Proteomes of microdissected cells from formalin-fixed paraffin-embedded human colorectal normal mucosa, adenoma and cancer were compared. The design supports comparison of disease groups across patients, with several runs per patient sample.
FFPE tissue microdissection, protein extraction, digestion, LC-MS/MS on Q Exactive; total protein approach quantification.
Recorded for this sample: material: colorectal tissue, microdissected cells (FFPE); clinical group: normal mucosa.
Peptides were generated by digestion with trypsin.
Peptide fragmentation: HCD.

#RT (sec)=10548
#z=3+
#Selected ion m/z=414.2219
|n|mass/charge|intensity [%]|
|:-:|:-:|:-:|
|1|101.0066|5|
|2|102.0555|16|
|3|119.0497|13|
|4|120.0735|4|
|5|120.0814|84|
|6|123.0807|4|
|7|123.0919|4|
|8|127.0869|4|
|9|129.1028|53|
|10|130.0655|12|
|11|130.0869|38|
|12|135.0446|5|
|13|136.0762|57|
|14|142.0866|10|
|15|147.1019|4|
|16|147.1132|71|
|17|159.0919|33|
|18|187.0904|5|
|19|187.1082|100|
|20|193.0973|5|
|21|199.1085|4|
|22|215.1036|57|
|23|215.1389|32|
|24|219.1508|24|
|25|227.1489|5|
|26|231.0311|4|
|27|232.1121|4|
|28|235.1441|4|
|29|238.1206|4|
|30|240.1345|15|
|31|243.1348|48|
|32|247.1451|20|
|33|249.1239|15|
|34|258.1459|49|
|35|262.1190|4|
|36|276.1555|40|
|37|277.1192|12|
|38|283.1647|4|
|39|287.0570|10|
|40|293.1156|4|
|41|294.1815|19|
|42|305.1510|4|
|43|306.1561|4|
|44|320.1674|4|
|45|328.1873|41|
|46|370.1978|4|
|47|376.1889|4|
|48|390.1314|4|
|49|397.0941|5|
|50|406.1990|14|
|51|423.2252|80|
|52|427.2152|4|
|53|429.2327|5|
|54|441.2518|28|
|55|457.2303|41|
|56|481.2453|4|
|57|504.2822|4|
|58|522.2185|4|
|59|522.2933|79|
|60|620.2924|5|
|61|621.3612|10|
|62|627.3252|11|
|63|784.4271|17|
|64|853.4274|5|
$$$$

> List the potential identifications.
DVLEYVVFEK (0.99)

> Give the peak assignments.
mz,ion
187.1082,a2
120.0814,Imm-F
423.2252,y3
522.2933,y4
147.1132,y1
136.0762,Imm-Y
215.1036,b2
129.1028,y1-H2O
258.1459,y2-H2O
243.1348,int. LE
457.2303,b4
328.1873,b3
276.1555,y2
130.0869,y1-NH3
215.1389,int. LE-CO
219.1508,int. VF-CO
247.1451,int. VF
784.4271,y6
102.0555,Imm-E
249.1239,int. FE-CO
406.1990,y3-NH3
277.1192,int. FE
621.3612,y5
429.2327,a4
620.2924,b5
376.1889,int. VFE
293.1156,int. EY
504.2822,y4-H2O

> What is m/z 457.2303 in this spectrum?
The peak at m/z 457.2303 is b4: the first 4 residues (DVLE), charge 1+.

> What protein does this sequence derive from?
Large ribosomal subunit protein mL45 (MRPL45, Q9BRJ2), residues 241 to 250.

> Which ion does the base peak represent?
mz=187.1082; ion=a2; description=the first 2 residues (DV), charge 1+, minus CO

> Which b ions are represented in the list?
b2, b3, b4 and b5.